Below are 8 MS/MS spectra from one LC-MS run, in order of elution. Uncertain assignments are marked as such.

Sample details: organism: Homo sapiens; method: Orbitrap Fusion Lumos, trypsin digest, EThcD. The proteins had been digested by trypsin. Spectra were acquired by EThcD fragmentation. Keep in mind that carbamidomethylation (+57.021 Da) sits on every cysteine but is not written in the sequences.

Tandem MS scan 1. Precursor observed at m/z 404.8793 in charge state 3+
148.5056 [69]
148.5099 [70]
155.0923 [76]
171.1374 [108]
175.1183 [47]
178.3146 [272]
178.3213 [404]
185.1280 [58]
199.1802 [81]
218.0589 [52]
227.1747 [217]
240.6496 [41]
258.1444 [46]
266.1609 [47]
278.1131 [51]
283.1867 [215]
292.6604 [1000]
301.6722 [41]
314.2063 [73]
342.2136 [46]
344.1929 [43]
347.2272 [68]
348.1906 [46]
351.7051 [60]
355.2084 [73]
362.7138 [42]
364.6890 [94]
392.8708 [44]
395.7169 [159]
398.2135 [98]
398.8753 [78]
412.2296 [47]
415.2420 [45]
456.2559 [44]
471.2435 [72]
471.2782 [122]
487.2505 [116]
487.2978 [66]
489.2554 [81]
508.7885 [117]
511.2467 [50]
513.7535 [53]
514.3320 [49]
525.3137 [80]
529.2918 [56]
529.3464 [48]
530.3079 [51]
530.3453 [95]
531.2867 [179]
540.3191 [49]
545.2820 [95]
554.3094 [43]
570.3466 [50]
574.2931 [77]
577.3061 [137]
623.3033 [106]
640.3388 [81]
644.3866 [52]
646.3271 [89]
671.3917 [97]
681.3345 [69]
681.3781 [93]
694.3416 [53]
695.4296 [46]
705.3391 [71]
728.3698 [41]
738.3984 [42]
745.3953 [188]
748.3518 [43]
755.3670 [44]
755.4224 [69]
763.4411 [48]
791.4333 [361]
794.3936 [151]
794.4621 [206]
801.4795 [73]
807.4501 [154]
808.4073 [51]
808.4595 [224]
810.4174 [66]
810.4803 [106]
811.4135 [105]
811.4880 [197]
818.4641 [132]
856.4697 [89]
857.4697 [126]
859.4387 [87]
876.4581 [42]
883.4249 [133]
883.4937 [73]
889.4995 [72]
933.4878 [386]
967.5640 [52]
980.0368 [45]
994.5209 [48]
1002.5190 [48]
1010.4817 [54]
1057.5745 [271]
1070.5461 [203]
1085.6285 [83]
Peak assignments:
  266.1609 a3
  347.2272 y3
  398.8753 prec-H2O^3
  412.2296 c4
  525.3137 c5
  574.2931 z5
  640.3388 c6
  705.3391 y6
  755.3670 c7
  883.4249 c8
  1002.5190 z9
Peptide matches: {"GHVTLDDQSLK": "fairly confident, 90%"}
Modified residues: none
Monoisotopic mass: 1211.6146 Da
Cleavages seen: 6 of 10
Observed mass: 1211.616 Da

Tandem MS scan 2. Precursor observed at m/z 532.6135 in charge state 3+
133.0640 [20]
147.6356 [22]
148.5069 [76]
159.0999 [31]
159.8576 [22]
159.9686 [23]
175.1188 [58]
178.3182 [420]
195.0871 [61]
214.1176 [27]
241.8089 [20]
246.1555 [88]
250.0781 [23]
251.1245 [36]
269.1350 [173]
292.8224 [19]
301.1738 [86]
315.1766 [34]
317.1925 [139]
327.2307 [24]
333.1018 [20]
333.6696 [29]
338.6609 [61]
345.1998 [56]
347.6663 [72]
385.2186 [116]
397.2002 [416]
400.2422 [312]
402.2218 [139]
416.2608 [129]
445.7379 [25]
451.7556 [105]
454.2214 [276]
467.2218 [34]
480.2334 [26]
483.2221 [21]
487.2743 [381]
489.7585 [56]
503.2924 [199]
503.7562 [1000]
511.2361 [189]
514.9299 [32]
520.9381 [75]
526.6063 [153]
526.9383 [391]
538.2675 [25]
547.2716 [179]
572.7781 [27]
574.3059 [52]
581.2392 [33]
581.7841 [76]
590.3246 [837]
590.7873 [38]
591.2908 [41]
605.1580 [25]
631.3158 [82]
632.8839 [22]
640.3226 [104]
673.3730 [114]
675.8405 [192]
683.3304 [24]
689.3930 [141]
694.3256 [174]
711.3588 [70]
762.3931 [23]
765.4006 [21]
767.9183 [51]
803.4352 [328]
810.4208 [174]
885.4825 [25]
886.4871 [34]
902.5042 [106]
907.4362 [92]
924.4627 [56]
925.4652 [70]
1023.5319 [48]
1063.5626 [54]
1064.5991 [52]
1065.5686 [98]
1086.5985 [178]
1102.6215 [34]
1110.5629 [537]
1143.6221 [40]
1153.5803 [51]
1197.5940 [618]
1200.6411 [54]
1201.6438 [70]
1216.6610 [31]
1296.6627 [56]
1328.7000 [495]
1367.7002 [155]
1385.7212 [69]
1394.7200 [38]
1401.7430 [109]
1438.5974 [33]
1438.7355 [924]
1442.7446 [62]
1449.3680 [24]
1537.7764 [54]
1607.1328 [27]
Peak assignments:
  159.0999 z1
  175.1188 y1
  195.0871 b2
  214.1176 VN internal
  246.1555 y2
  269.1350 c3
  301.1738 z3
  317.1925 y3
  338.6609 b8-H2O^2
  345.1998 y7^2
  347.6663 b8^2
  400.2422 z4
  402.2218 y8^2
  416.2608 y4
  451.7556 y9^2
  487.2743 z5
  503.2924 y5
  503.7562 b11^2
  511.2361 c6
  526.6063 prec-H2O^3
  526.9383 prec-NH3^3
  538.2675 b12-H2O^2
  547.2716 b12^2
  574.3059 z6
  581.2392 b7
  581.7841 b13-H2O^2
  590.3246 y6
  590.7873 b13^2
  591.2908 b13^2+i
  631.3158 b14-H2O^2
  640.3226 b14^2
  673.3730 z7
  675.8405 b15^2
  689.3930 y7
  694.3256 b8
  711.3588 c8
  803.4352 y8
  810.4208 c9
  885.4825 y9-NH3
  886.4871 z9
  902.5042 y9
  907.4362 b10
  924.4627 c10
  1023.5319 c11
  1086.5985 z11
  1102.6215 y11
  1110.5629 c12
  1143.6221 z12
  1197.5940 c13
  1200.6411 z13
  1201.6438 z13+H
  1216.6610 y13
  1296.6627 c14
  1328.7000 z14
  1367.7002 c15
  1385.7212 z15
  1401.7430 y15
  1438.7355 c16
  1442.7446 z16
Peptide matches: {"HGGQGGSIVNVSSVAAR": "confident, 99%"}
Modified residues: none
Monoisotopic mass: 1594.8176 Da
Cleavages seen: 16 of 16
Observed mass: 1594.819 Da

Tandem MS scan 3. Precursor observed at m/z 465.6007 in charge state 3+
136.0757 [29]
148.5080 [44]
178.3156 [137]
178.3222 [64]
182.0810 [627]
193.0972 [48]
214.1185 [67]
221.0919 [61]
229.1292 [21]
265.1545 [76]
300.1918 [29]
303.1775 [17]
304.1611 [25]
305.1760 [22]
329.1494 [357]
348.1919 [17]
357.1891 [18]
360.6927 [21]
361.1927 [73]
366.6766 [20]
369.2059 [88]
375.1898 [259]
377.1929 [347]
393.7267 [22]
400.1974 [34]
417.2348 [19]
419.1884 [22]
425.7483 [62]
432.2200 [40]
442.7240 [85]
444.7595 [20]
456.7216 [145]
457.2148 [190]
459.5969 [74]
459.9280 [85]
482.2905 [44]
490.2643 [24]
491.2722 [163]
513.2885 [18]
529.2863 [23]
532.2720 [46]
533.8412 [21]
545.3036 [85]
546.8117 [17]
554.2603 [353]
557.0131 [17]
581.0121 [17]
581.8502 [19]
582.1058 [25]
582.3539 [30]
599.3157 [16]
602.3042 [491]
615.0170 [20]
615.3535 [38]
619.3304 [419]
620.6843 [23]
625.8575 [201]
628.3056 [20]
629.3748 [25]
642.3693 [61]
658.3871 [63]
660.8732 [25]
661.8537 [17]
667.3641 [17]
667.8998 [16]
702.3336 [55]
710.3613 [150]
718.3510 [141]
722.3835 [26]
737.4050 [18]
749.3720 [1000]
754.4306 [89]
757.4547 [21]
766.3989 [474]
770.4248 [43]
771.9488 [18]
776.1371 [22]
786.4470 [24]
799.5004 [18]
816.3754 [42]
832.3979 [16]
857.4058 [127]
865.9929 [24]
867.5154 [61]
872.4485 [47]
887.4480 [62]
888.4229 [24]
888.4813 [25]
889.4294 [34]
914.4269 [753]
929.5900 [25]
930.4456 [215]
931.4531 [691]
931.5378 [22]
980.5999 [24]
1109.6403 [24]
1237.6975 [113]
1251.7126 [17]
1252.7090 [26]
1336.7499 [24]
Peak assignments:
  303.1775 y2
  305.1760 b5^2
  360.6927 b6-NH3^2
  369.2059 b6^2
  393.7267 y6^2
  417.2348 b7-NH3^2
  425.7483 b7^2
  432.2200 y3
  459.5969 prec-H2O^3
  459.9280 prec-NH3^3
  482.2905 b8^2
  513.2885 c4
  529.2863 z4
  545.3036 y4
  546.8117 b9^2
  625.8575 z10^2
  642.3693 z5
  658.3871 y5
  737.4050 b6
  754.4306 c6
  770.4248 z6
  786.4470 y6
  867.5154 c7
  980.5999 c8
  1109.6403 c9
  1237.6975 c10
  1251.7126 z10+H
  1252.7090 z10+H+i
Peptide matches: {"QRPNIQLLEQR": "fairly confident, 90%"}
Modified residues: none
Monoisotopic mass: 1393.7790 Da
Cleavages seen: 8 of 10
Observed mass: 1393.780 Da

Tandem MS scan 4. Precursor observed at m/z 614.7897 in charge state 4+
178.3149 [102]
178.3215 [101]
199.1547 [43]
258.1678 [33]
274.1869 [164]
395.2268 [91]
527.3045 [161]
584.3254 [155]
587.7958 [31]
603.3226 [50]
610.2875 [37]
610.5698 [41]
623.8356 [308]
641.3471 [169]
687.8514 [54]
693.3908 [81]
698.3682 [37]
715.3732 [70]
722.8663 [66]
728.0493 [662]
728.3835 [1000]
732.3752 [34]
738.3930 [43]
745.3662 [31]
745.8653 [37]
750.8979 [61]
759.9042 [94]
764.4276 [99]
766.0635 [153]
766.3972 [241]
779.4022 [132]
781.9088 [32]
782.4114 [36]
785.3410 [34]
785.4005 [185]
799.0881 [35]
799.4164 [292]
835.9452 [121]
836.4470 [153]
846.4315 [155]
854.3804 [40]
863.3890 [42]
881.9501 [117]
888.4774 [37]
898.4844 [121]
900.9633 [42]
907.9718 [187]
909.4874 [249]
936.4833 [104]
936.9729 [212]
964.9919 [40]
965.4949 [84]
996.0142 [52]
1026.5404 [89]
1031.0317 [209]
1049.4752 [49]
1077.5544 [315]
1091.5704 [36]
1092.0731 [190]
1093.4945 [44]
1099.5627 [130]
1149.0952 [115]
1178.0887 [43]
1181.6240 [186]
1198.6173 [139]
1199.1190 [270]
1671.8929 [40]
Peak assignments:
  610.2875 prec-H2O^4
  687.8514 c11^2
  732.3752 c6
  745.3662 c12^2
  745.8653 c12^2+i
  785.3410 z14^2
  854.3804 z8
  863.3890 z15^2
  888.4774 c7
Peptide matches: {"TLEEIERDTNRDNFM[Oxidation]SAEAAK": "fairly confident, 90%"}
Modified residues: oxidation on M15
Monoisotopic mass: 2455.1285 Da
Cleavages seen: 5 of 20
Observed mass: 2455.130 Da

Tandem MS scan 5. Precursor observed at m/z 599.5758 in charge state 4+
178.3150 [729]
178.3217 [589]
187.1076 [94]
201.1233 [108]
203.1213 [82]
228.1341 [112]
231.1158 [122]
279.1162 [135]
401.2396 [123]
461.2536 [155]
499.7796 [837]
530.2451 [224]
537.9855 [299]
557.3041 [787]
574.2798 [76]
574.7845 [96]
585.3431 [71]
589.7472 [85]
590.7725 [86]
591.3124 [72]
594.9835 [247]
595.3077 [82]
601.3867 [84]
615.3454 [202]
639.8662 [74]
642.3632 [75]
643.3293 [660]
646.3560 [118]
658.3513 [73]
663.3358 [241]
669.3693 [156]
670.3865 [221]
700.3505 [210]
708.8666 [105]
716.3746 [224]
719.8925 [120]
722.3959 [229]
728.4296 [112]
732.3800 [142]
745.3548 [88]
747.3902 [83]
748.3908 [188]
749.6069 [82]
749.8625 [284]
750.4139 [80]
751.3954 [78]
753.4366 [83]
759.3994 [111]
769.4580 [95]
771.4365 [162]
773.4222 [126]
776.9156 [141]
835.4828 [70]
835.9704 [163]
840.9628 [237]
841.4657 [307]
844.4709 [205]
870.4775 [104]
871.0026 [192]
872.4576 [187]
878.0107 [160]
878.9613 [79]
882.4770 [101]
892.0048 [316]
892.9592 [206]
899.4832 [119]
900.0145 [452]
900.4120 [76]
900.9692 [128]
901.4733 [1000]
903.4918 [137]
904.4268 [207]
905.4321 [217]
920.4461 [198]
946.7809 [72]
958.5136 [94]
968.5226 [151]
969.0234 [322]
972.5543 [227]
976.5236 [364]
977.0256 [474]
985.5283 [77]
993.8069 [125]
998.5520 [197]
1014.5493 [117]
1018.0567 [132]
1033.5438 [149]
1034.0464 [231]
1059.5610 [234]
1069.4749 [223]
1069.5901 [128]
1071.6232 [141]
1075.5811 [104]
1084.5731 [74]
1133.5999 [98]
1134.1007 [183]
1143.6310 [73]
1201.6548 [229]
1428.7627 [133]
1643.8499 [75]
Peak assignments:
  203.1213 a2
  231.1158 b2
  461.2536 c5
  591.3124 y5-NH3
  663.3358 c14^2
  669.3693 z12^2
  716.3746 c8
  719.8925 z13^2
  722.3959 y22^3
  748.3908 c16^2
  776.9156 z15^2
  840.9628 z16^2
  841.4657 z16^2+i
  844.4709 c9
  958.5136 c11
  968.5226 z19^2
  969.0234 z19^2+i
  976.5236 y19^2
  977.0256 y19^2+i
  1018.0567 z20^2
  1033.5438 c21^2
  1034.0464 c21^2+i
  1059.5610 c12
  1071.6232 z10
  1133.5999 c23^2
  1134.1007 c23^2+i
Peptide matches: {"MVGGVTPGKGGTEHLGLPVFNTVK": "fairly confident, 90%"}
Modified residues: none
Monoisotopic mass: 2394.2730 Da
Cleavages seen: 11 of 23
Observed mass: 2394.274 Da
Likely co-fragmented peptide: DVSEVLGPDLR (2+, m/z 600.32): b5 530.2451, y5 557.3041, b6 643.3293, y6 670.3865, b7 700.3505, y7 769.4580, y9 985.5283

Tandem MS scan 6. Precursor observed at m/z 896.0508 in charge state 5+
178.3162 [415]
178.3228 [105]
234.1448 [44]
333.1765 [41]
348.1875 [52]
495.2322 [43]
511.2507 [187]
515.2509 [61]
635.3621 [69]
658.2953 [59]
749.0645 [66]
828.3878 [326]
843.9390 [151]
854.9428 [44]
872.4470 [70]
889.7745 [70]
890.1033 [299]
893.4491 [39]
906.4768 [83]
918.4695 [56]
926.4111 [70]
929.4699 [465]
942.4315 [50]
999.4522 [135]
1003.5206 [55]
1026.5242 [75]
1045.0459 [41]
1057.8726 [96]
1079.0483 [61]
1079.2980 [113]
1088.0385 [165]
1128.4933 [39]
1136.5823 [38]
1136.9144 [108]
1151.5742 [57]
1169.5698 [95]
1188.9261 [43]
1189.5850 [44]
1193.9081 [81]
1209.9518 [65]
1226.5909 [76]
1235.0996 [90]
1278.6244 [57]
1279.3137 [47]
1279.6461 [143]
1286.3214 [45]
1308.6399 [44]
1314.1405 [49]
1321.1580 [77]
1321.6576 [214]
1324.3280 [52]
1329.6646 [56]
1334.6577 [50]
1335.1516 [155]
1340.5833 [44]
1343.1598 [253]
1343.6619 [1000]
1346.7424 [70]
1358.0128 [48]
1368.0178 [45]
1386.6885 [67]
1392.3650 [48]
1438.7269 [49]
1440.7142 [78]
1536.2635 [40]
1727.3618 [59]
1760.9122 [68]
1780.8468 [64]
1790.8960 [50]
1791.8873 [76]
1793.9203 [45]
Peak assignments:
  515.2509 c4
  918.4695 c16^2
  929.4699 y25^3
  1026.5242 c9
  1045.0459 c18^2
  1188.9261 z32^3
  1308.6399 z12+H
  1321.1580 y24-NH3^2
  1321.6576 z24^2
  1329.6646 y24^2
  1334.6577 b12
  1790.8960 y32^2
Peptide matches: {"M[Oxidation]RGHQAAQLDPLGLWQRPAPADLSINHYGLTNADLDTTFR": "tentative, 60%", "none of these": "tentative, 40%"}
Observed mass: 4475.218 Da
Likely co-fragmented peptide: AQHPLAAAEVIVEEVEGNPGYYNSK (3+, m/z 895.78): y2 234.1448, y3 348.1875, y4 511.2507, y7 828.3878, y8 942.4315, y9 999.4522, y10 1128.4933

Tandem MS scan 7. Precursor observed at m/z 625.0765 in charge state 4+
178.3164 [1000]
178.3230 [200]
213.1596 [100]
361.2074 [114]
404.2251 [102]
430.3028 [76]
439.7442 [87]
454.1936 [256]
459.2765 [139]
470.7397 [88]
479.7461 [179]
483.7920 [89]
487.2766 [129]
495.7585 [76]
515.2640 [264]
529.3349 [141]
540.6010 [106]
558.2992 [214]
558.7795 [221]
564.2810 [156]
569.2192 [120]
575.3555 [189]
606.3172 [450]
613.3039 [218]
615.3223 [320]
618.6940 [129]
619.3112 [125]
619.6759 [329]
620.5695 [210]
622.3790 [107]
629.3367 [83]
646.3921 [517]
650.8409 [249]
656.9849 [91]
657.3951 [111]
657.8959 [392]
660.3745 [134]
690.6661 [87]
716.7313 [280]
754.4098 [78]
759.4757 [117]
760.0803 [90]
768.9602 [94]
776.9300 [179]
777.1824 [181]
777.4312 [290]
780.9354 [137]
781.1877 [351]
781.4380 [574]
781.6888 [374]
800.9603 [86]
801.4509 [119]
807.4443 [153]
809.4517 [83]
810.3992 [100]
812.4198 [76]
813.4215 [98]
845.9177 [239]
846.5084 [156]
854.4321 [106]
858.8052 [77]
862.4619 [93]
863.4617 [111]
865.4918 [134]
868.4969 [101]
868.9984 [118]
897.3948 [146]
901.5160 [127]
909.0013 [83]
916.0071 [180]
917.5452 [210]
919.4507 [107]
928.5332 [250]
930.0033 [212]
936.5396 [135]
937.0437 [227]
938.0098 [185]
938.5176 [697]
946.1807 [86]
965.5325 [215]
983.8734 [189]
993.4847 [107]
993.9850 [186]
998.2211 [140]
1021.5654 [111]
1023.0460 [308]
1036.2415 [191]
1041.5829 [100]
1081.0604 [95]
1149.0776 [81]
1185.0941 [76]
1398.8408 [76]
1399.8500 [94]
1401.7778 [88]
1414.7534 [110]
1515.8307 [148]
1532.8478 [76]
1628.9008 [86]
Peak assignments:
  404.2251 y7^2
  439.7442 y8^2
  454.1936 c4
  487.2766 y9-H2O^2
  529.3349 y5
  540.6010 b15^3
  564.2810 b16^3
  569.2192 c5
  613.3039 b17^3
  620.5695 prec-H2O^4
  656.9849 b18^3
  660.3745 y6
  690.6661 b19^3
  801.4509 z15^2
  807.4443 y7
  809.4517 y15^2
  810.3992 b15^2
  845.9177 b16^2
  854.4321 c16^2
  862.4619 z8
  865.4918 z16^2
  897.3948 c8
  919.4507 b17^2
  965.5325 z18^2
  993.4847 c18^2
  993.9850 c18^2+i
  1023.0460 z19^2
  1149.0776 c21^2
Peptide matches: {"YGTDDEAKKQADALLAFMTPIAK": "fairly confident, 90%"}
Modified residues: none
Monoisotopic mass: 2496.2570 Da
Cleavages seen: 10 of 22
Observed mass: 2496.277 Da

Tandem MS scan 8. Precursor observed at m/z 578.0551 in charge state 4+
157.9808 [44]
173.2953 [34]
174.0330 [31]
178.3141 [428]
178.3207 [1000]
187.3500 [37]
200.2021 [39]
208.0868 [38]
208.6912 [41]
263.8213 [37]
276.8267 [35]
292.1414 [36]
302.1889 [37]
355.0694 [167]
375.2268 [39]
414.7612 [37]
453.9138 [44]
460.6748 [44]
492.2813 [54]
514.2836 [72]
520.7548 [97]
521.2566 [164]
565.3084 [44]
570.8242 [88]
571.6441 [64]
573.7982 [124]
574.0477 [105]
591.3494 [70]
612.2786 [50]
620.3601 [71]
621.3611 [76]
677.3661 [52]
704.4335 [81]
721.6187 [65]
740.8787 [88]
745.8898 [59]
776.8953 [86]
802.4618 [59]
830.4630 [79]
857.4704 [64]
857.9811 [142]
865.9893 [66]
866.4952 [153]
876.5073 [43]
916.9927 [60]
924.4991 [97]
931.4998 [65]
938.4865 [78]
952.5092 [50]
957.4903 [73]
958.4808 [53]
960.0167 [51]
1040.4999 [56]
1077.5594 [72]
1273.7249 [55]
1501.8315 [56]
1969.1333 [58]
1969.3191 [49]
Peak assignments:
  565.3084 y4
  573.7982 prec-NH3^4
  574.0477 prec-NH3^4+i
  677.3661 z11^2
  740.8787 c12^2
  745.8898 z12^2
  830.4630 z7
  924.4991 y15^2
  938.4865 c16^2
  957.4903 c8
  960.0167 y16^2
Peptide matches: {"WGFAVIEHSLWHAIPNYLR": "fairly confident, 90%"}
Modified residues: none
Monoisotopic mass: 2308.1905 Da
Cleavages seen: 7 of 18
Observed mass: 2308.191 Da